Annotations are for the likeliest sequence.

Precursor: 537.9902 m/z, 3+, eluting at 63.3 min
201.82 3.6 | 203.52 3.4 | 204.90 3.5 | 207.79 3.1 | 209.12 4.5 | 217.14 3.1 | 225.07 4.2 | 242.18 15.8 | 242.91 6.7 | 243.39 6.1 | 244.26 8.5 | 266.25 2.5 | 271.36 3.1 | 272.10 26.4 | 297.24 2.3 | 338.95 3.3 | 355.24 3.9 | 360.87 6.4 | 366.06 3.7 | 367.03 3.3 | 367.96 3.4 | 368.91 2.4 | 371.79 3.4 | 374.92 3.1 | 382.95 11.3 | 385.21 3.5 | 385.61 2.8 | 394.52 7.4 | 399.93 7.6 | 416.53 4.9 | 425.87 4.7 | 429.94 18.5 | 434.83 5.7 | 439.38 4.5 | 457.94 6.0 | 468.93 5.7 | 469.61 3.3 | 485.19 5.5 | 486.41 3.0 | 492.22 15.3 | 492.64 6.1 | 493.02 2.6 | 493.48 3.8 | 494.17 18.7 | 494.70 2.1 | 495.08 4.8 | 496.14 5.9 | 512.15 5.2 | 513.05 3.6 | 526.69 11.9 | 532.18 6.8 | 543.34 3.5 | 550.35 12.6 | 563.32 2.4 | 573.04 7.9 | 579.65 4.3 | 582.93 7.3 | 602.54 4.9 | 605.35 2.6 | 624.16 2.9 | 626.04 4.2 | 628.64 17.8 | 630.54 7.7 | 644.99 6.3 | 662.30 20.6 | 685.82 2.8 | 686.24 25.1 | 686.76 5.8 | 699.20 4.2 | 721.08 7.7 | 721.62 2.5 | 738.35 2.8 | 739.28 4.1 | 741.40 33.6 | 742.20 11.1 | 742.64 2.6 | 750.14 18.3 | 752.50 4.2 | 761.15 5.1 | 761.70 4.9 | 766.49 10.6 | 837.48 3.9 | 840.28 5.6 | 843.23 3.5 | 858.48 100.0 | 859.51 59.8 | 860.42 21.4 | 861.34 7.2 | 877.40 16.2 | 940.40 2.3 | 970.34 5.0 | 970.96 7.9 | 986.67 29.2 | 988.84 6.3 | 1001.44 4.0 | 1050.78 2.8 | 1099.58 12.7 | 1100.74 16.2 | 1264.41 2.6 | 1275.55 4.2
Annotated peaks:
492.22	y4
605.35	y5
662.30	y6
858.48	y8
429.94	y8^2
986.67	y9
494.17	y9^2
1099.58	y10
550.35	y10^2
628.64	y12^2
686.24	y13^2
750.14	y14^2
242.18	b2
741.40	y14-NH3^2 or y14-H2O^2
859.51	y8 iso1
Rank 1: IQDGVLKPVGLGFIR
Certainty: uncertain
Alternative assignments: IQDGVLKPVGLGFLR, uncertain
Mass alone cannot separate the I and L versions.
Neutral mass: 1610.949 Da

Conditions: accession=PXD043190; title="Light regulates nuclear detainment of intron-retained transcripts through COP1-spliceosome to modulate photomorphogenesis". Source species: Arabidopsis thaliana. Enzyme used for proteolysis: trypsin. Measured on Orbitrap Fusion (HCD). Fragment masses are of low resolution, good to about 0.5 m/z.